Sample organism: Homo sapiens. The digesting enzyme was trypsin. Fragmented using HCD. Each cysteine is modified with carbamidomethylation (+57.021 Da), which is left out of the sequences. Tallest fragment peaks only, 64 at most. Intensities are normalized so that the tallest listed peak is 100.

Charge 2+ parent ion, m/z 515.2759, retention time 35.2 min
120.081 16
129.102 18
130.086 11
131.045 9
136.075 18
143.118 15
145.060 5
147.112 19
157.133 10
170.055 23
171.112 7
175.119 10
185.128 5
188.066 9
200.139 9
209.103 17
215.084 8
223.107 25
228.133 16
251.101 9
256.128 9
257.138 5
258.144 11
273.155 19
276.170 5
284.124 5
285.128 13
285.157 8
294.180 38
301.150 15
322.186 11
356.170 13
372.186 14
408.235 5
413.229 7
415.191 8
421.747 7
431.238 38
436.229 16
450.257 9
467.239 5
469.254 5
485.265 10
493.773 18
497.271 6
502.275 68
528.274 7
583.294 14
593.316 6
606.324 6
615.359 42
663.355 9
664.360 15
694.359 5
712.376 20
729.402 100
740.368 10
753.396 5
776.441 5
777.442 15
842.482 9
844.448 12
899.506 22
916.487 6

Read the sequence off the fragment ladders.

The neutral mass of the precursor (m/z 515.2759, 2+) is 1028.537 Da.

The y ions, taken from the C-terminus, build up from water plus a proton (19.018):
y1 147.112: +128.094 = K
y2 294.180: +147.068 = F
y3 431.238: +137.058 = H
y4 502.275: +71.037 = A
y5 615.359: +113.084 = L/I
y6 729.402: +114.043 = N
y7 842.482: +113.080 = L/I
y8 899.506: +57.024 = G
How far from the last y ion to MH+? 130.04 = S with the terminal +43.01

b ions in order from the N-terminus, measured from a proton (1.007):
b1 131.045: +130.038 = S with the terminal +43.01
b2 188.066: +57.021 = G
b3 301.150: +113.084 = L/I
b4 415.191: +114.041 = N
b5 528.274: +113.083 = L/I

Assigned peptide [+43.0058]-SGLNIAHFK, theoretical mass 1028.540 Da. The steps do not tell L from I, so the letters chosen there are not shown by the ladders.

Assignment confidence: 99%
Peak assignments: 120.081 imm F, 129.102 y1-H2O, 130.086 y1-NH3, 131.045 b1, 143.118 int GL-CO, 147.112 y1, 157.133 int IA-CO, 170.055 b2-H2O, 171.112 int GL, 185.128 int IA, 188.066 b2, 200.139 int LN-CO, 209.103 int AH, 228.133 int LN, 273.155 a3, 276.170 y2-H2O, 285.157 int GLN, 294.180 y2, 301.150 b3, 322.186 int IAH, 356.170 int AHF, 413.229 y7-NH3++, 415.191 b4, 421.747 y7++, 431.238 y3, 436.229 int NIAH, 450.257 y8++, 469.254 int IAHF, 502.275 y4, 528.274 b5, 615.359 y5, 712.376 y6-NH3, 729.402 y6, 842.482 y7, 899.506 y8